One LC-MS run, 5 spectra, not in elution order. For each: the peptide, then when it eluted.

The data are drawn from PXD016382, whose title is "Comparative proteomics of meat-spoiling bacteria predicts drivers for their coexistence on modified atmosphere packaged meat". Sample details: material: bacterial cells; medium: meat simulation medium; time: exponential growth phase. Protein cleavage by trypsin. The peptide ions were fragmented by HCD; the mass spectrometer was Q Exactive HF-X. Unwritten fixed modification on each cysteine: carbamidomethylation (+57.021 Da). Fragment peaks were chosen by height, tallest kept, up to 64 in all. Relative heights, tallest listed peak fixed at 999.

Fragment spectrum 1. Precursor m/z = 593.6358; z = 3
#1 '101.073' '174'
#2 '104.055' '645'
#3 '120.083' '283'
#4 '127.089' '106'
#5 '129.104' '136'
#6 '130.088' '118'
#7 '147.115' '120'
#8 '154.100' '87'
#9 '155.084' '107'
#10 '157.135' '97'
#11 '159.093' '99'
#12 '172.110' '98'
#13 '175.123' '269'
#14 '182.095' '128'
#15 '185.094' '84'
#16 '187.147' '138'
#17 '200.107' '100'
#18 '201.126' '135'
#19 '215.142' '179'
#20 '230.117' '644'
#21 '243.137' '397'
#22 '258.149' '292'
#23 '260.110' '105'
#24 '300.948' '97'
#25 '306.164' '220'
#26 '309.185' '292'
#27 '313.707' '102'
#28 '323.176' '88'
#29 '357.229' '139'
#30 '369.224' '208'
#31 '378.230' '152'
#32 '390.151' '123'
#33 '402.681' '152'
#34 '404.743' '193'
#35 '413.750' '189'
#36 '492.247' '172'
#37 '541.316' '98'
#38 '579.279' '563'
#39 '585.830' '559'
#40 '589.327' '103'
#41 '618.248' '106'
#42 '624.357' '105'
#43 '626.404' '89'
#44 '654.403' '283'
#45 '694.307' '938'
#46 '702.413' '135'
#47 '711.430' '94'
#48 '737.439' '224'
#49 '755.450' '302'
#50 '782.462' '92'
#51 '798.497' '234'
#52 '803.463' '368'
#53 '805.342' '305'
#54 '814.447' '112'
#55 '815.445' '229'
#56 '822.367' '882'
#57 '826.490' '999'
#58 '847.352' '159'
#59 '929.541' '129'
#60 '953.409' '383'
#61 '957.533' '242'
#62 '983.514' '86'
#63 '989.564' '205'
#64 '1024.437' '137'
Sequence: ISRPSLTAMQDSWMR
Posterior probability: 99%
Matched peaks:
#1 '101.073' '174' (Imm-Q)
#2 '104.055' '645' (Imm-M)
#3 '120.083' '283' (?)
#4 '127.089' '106' (?)
#5 '129.104' '136' (?)
#6 '130.088' '118' (?)
#7 '147.115' '120' (?)
#8 '154.100' '87' (?)
#9 '155.084' '107' (?)
#10 '157.135' '97' (?)
#11 '159.093' '99' (Imm-W)
#12 '172.110' '98' (?)
#13 '175.123' '269' (y1)
#14 '182.095' '128' (?)
#15 '185.094' '84' (internal PS)
#16 '187.147' '138' (internal LT-CO)
#17 '200.107' '100' (?)
#18 '201.126' '135' (b2)
#19 '215.142' '179' (internal LT)
#20 '230.117' '644' (?)
#21 '243.137' '397' (?)
#22 '258.149' '292' (?)
#23 '260.110' '105' (internal MQ)
#24 '300.948' '97' (?)
#25 '306.164' '220' (y2)
#26 '309.185' '292' (?)
#27 '313.707' '102' (?)
#28 '323.176' '88' (?)
#29 '357.229' '139' (b3)
#30 '369.224' '208' (b7-H2O 2+)
#31 '378.230' '152' (b7 2+)
#32 '390.151' '123' (?)
#33 '402.681' '152' (y6-H2O 2+)
#34 '404.743' '193' (b8-H2O 2+)
#35 '413.750' '189' (b8 2+)
#36 '492.247' '172' (y3)
#37 '541.316' '98' (b5)
#38 '579.279' '563' (y4)
#39 '585.830' '559' (?)
#40 '589.327' '103' (?)
#41 '618.248' '106' (?)
#42 '624.357' '105' (?)
#43 '626.404' '89' (a6)
#44 '654.403' '283' (b6)
#45 '694.307' '938' (y5)
#46 '702.413' '135' (?)
#47 '711.430' '94' (?)
#48 '737.439' '224' (b7-H2O)
#49 '755.450' '302' (b7)
#50 '782.462' '92' (?)
#51 '798.497' '234' (a8)
#52 '803.463' '368' (?)
#53 '805.342' '305' (y6-NH3)
#54 '814.447' '112' (?)
#55 '815.445' '229' (?)
#56 '822.367' '882' (y6)
#57 '826.490' '999' (b8)
#58 '847.352' '159' (?)
#59 '929.541' '129' (a9)
#60 '953.409' '383' (y7)
#61 '957.533' '242' (b9)
#62 '983.514' '86' (?)
#63 '989.564' '205' (?)
#64 '1024.437' '137' (?)
tR = 49.1 min

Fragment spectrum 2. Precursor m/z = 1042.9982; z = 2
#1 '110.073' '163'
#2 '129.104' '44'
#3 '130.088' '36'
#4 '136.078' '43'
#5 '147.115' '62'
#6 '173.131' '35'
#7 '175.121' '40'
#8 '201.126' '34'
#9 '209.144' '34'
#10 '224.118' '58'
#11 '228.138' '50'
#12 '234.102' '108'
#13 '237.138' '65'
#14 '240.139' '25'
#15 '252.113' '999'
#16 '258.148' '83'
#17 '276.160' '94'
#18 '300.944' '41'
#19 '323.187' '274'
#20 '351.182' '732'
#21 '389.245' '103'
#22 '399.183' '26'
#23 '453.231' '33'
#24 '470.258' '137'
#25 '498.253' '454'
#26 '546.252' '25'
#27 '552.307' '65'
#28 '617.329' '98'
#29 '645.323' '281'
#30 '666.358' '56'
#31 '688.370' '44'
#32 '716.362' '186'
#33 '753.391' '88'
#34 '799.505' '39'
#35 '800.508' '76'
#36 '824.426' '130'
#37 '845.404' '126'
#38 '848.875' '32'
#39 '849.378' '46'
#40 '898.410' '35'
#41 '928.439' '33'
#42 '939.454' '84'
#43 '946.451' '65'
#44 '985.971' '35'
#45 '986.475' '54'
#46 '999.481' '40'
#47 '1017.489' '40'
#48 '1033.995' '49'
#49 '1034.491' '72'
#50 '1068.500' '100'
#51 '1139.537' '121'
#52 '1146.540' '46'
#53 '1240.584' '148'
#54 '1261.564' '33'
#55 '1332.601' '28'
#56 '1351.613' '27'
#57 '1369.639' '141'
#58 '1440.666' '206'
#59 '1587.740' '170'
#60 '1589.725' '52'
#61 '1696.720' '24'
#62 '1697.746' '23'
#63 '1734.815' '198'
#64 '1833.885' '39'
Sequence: GGHVFFAETAEDASNYIEK
Posterior probability: 99%
Matched peaks:
#1 '110.073' '163' (Imm-H)
#2 '129.104' '44' (y1-H2O)
#3 '130.088' '36' (y1-NH3)
#4 '136.078' '43' (Imm-Y)
#5 '147.115' '62' (y1)
#6 '173.131' '35' (?)
#7 '175.121' '40' (?)
#8 '201.126' '34' (?)
#9 '209.144' '34' (internal HV-CO)
#10 '224.118' '58' (a3)
#11 '228.138' '50' (?)
#12 '234.102' '108' (b3-H2O)
#13 '237.138' '65' (internal HV)
#14 '240.139' '25' (?)
#15 '252.113' '999' (b3)
#16 '258.148' '83' (y2-H2O)
#17 '276.160' '94' (y2)
#18 '300.944' '41' (?)
#19 '323.187' '274' (a4)
#20 '351.182' '732' (b4)
#21 '389.245' '103' (y3)
#22 '399.183' '26' (?)
#23 '453.231' '33' (?)
#24 '470.258' '137' (a5)
#25 '498.253' '454' (b5)
#26 '546.252' '25' (?)
#27 '552.307' '65' (y4)
#28 '617.329' '98' (a6)
#29 '645.323' '281' (b6)
#30 '666.358' '56' (y5)
#31 '688.370' '44' (a7)
#32 '716.362' '186' (b7)
#33 '753.391' '88' (y6)
#34 '799.505' '39' (?)
#35 '800.508' '76' (?)
#36 '824.426' '130' (y7)
#37 '845.404' '126' (b8)
#38 '848.875' '32' (b16 2+)
#39 '849.378' '46' (b16 2+ M+1)
#40 '898.410' '35' (?)
#41 '928.439' '33' (b9-H2O)
#42 '939.454' '84' (y8)
#43 '946.451' '65' (b9)
#44 '985.971' '35' (y17 2+)
#45 '986.475' '54' (y17 2+ M+1)
#46 '999.481' '40' (b10-H2O)
#47 '1017.489' '40' (b10)
#48 '1033.995' '49' (precursor-H2O 2+)
#49 '1034.491' '72' (precursor-NH3 2+)
#50 '1068.500' '100' (y9)
#51 '1139.537' '121' (y10)
#52 '1146.540' '46' (b11)
#53 '1240.584' '148' (y11)
#54 '1261.564' '33' (b12)
#55 '1332.601' '28' (b13)
#56 '1351.613' '27' (y12-H2O)
#57 '1369.639' '141' (y12)
#58 '1440.666' '206' (y13)
#59 '1587.740' '170' (y14)
#60 '1589.725' '52' (?)
#61 '1696.720' '24' (?)
#62 '1697.746' '23' (?)
#63 '1734.815' '198' (y15)
#64 '1833.885' '39' (y16)
tR = 49.9 min

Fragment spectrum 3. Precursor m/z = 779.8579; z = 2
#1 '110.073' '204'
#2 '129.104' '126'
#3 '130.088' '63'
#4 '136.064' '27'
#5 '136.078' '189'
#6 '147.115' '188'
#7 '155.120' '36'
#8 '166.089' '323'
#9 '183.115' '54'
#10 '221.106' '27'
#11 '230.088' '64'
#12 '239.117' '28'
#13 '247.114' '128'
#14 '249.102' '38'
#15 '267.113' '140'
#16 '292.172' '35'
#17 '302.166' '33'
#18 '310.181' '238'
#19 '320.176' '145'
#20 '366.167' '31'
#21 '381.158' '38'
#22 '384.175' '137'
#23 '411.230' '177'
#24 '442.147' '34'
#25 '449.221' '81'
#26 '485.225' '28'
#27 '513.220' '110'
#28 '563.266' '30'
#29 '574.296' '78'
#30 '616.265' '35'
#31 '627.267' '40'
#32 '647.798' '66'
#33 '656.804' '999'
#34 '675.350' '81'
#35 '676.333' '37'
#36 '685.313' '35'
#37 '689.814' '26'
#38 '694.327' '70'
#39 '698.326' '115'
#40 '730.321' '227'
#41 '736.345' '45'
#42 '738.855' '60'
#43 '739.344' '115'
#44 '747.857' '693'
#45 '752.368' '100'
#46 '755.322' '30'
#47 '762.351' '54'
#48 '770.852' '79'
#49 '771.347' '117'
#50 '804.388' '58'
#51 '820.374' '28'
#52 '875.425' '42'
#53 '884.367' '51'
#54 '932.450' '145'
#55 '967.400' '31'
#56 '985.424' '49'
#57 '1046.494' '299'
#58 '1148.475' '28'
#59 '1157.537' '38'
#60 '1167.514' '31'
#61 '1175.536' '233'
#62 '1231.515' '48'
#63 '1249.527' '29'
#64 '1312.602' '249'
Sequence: VM[Oxidation]HENGAETYTYK
Posterior probability: 99%
Matched peaks:
#1 '110.073' '204' (Imm-H)
#2 '129.104' '126' (y1-H2O)
#3 '130.088' '63' (y1-NH3)
#4 '136.064' '27' (?)
#5 '136.078' '189' (Imm-Y)
#6 '147.115' '188' (y1)
#7 '155.120' '36' (?)
#8 '166.089' '323' (?)
#9 '183.115' '54' (b2-CH4SO)
#10 '221.106' '27' (?)
#11 '230.088' '64' (?)
#12 '239.117' '28' (internal HE-CO)
#13 '247.114' '128' (b2)
#14 '249.102' '38' (internal HE-H2O)
#15 '267.113' '140' (internal HE)
#16 '292.172' '35' (y2-H2O)
#17 '302.166' '33' (?)
#18 '310.181' '238' (y2)
#19 '320.176' '145' (b3-CH4SO)
#20 '366.167' '31' (b3-H2O)
#21 '381.158' '38' (internal HEN)
#22 '384.175' '137' (b3)
#23 '411.230' '177' (y3)
#24 '442.147' '34' (?)
#25 '449.221' '81' (b4-CH4SO)
#26 '485.225' '28' (a4)
#27 '513.220' '110' (b4)
#28 '563.266' '30' (b5-CH4SO)
#29 '574.296' '78' (y4)
#30 '616.265' '35' (b11-H2O 2+)
#31 '627.267' '40' (b5)
#32 '647.798' '66' (y11-H2O 2+)
#33 '656.804' '999' (y11 2+)
#34 '675.350' '81' (y5)
#35 '676.333' '37' (?)
#36 '685.313' '35' (?)
#37 '689.814' '26' (?)
#38 '694.327' '70' (?)
#39 '698.326' '115' (y12-CH4SO 2+)
#40 '730.321' '227' (y12 2+)
#41 '736.345' '45' (?)
#42 '738.855' '60' (?)
#43 '739.344' '115' (?)
#44 '747.857' '693' (precursor-CH4SO 2+)
#45 '752.368' '100' (?)
#46 '755.322' '30' (b7)
#47 '762.351' '54' (?)
#48 '770.852' '79' (precursor-H2O 2+)
#49 '771.347' '117' (precursor-NH3 2+)
#50 '804.388' '58' (y6)
#51 '820.374' '28' (b8-CH4SO)
#52 '875.425' '42' (y7)
#53 '884.367' '51' (b8)
#54 '932.450' '145' (y8)
#55 '967.400' '31' (b9-H2O)
#56 '985.424' '49' (b9)
#57 '1046.494' '299' (y9)
#58 '1148.475' '28' (b10)
#59 '1157.537' '38' (y10-H2O)
#60 '1167.514' '31' (?)
#61 '1175.536' '233' (y10)
#62 '1231.515' '48' (b11-H2O)
#63 '1249.527' '29' (b11)
#64 '1312.602' '249' (y11)
tR = 27.0 min

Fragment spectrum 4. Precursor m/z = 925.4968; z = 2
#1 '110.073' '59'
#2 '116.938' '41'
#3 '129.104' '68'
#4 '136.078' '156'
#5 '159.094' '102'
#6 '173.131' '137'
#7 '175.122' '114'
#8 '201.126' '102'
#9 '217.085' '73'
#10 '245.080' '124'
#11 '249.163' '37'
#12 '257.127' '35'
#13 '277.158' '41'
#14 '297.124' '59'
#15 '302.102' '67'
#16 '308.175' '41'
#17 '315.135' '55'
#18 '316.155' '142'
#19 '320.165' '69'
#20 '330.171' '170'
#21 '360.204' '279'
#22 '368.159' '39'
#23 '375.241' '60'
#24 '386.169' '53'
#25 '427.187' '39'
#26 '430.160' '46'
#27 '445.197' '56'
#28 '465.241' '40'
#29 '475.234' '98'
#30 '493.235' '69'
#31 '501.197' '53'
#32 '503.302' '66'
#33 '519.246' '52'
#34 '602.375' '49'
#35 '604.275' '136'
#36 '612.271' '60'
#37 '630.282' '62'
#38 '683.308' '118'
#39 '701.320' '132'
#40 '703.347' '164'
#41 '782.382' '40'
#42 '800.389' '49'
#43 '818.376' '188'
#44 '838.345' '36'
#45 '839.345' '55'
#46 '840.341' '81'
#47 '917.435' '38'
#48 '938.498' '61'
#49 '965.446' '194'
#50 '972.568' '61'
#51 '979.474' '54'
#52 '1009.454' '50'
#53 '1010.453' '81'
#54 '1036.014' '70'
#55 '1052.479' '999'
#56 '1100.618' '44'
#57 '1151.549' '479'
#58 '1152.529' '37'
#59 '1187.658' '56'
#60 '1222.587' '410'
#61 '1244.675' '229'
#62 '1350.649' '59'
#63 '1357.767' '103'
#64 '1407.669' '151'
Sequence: TDLYLGSQEQLVQSIR
Posterior probability: 99%
Matched peaks:
#1 '110.073' '59' (?)
#2 '116.938' '41' (?)
#3 '129.104' '68' (?)
#4 '136.078' '156' (Imm-Y)
#5 '159.094' '102' (?)
#6 '173.131' '137' (?)
#7 '175.122' '114' (y1)
#8 '201.126' '102' (?)
#9 '217.085' '73' (b2)
#10 '245.080' '124' (?)
#11 '249.163' '37' (?)
#12 '257.127' '35' (?)
#13 '277.158' '41' (?)
#14 '297.124' '59' (?)
#15 '302.102' '67' (?)
#16 '308.175' '41' (?)
#17 '315.135' '55' (?)
#18 '316.155' '142' (?)
#19 '320.165' '69' (?)
#20 '330.171' '170' (b3)
#21 '360.204' '279' (?)
#22 '368.159' '39' (?)
#23 '375.241' '60' (y3)
#24 '386.169' '53' (?)
#25 '427.187' '39' (?)
#26 '430.160' '46' (?)
#27 '445.197' '56' (?)
#28 '465.241' '40' (a4)
#29 '475.234' '98' (?)
#30 '493.235' '69' (b4)
#31 '501.197' '53' (?)
#32 '503.302' '66' (y4)
#33 '519.246' '52' (?)
#34 '602.375' '49' (y5)
#35 '604.275' '136' (?)
#36 '612.271' '60' (?)
#37 '630.282' '62' (?)
#38 '683.308' '118' (?)
#39 '701.320' '132' (?)
#40 '703.347' '164' (?)
#41 '782.382' '40' (?)
#42 '800.389' '49' (?)
#43 '818.376' '188' (?)
#44 '838.345' '36' (?)
#45 '839.345' '55' (?)
#46 '840.341' '81' (?)
#47 '917.435' '38' (?)
#48 '938.498' '61' (?)
#49 '965.446' '194' (?)
#50 '972.568' '61' (y8)
#51 '979.474' '54' (?)
#52 '1009.454' '50' (?)
#53 '1010.453' '81' (?)
#54 '1036.014' '70' (?)
#55 '1052.479' '999' (?)
#56 '1100.618' '44' (y9)
#57 '1151.549' '479' (?)
#58 '1152.529' '37' (?)
#59 '1187.658' '56' (y10)
#60 '1222.587' '410' (?)
#61 '1244.675' '229' (y11)
#62 '1350.649' '59' (?)
#63 '1357.767' '103' (y12)
#64 '1407.669' '151' (?)
Probably mixed in: SLDEGQAVSFDVEDGQR/2 at m/z 926.44, with b2 201.13, b3 316.16, y3 360.20, b4 445.20, y4 475.23, y5 604.28, b6 630.28, b7 701.32, y6 703.35, b8 800.39, y7 818.38, y8 965.45, y9 1052.48, y10 1151.55, y11 1222.59, y12 1350.65, y13 1407.67
tR = 54.3 min

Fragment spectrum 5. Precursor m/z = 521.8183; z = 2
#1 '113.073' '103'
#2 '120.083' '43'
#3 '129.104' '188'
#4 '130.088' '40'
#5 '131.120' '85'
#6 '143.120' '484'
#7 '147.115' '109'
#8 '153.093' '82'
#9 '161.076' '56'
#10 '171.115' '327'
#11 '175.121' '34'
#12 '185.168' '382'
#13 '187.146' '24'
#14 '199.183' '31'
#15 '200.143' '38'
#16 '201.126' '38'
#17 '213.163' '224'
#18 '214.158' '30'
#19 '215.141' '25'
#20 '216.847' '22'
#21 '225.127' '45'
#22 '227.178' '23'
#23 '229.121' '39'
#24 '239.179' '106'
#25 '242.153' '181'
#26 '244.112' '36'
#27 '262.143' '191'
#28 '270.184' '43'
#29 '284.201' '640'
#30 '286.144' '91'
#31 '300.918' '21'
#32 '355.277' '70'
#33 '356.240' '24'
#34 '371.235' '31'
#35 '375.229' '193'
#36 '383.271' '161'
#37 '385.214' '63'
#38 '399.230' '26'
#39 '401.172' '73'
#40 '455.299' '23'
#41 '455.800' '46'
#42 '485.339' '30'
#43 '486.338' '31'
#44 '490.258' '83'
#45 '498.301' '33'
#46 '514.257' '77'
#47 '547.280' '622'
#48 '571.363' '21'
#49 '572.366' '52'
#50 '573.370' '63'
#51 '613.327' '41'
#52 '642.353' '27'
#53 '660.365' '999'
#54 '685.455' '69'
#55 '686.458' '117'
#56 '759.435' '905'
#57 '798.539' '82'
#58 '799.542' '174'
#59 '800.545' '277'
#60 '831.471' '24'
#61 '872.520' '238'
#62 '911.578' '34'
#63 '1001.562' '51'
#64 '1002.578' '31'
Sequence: GLIVIGDLDK
Posterior probability: 99%
Matched peaks:
#1 '113.073' '103' (?)
#2 '120.083' '43' (?)
#3 '129.104' '188' (y1-H2O)
#4 '130.088' '40' (y1-NH3)
#5 '131.120' '85' (?)
#6 '143.120' '484' (a2)
#7 '147.115' '109' (y1)
#8 '153.093' '82' (?)
#9 '161.076' '56' (?)
#10 '171.115' '327' (b2)
#11 '175.121' '34' (?)
#12 '185.168' '382' (internal IV-CO)
#13 '187.146' '24' (?)
#14 '199.183' '31' (internal LI-CO)
#15 '200.143' '38' (?)
#16 '201.126' '38' (internal DL-CO)
#17 '213.163' '224' (internal IV)
#18 '214.158' '30' (?)
#19 '215.141' '25' (?)
#20 '216.847' '22' (?)
#21 '225.127' '45' (?)
#22 '227.178' '23' (internal LI)
#23 '229.121' '39' (internal DL)
#24 '239.179' '106' (?)
#25 '242.153' '181' (?)
#26 '244.112' '36' (?)
#27 '262.143' '191' (y2)
#28 '270.184' '43' (internal VIG)
#29 '284.201' '640' (b3)
#30 '286.144' '91' (internal IGD)
#31 '300.918' '21' (?)
#32 '355.277' '70' (a4)
#33 '356.240' '24' (?)
#34 '371.235' '31' (?)
#35 '375.229' '193' (y3)
#36 '383.271' '161' (b4)
#37 '385.214' '63' (internal VIGD)
#38 '399.230' '26' (internal IGDL)
#39 '401.172' '73' (internal GDLD)
#40 '455.299' '23' (?)
#41 '455.800' '46' (?)
#42 '485.339' '30' (?)
#43 '486.338' '31' (?)
#44 '490.258' '83' (y4)
#45 '498.301' '33' (?)
#46 '514.257' '77' (?)
#47 '547.280' '622' (y5)
#48 '571.363' '21' (?)
#49 '572.366' '52' (?)
#50 '573.370' '63' (?)
#51 '613.327' '41' (?)
#52 '642.353' '27' (y6-H2O)
#53 '660.365' '999' (y6)
#54 '685.455' '69' (?)
#55 '686.458' '117' (?)
#56 '759.435' '905' (y7)
#57 '798.539' '82' (?)
#58 '799.542' '174' (?)
#59 '800.545' '277' (?)
#60 '831.471' '24' (?)
#61 '872.520' '238' (y8)
#62 '911.578' '34' (?)
#63 '1001.562' '51' (?)
#64 '1002.578' '31' (?)
tR = 53.9 min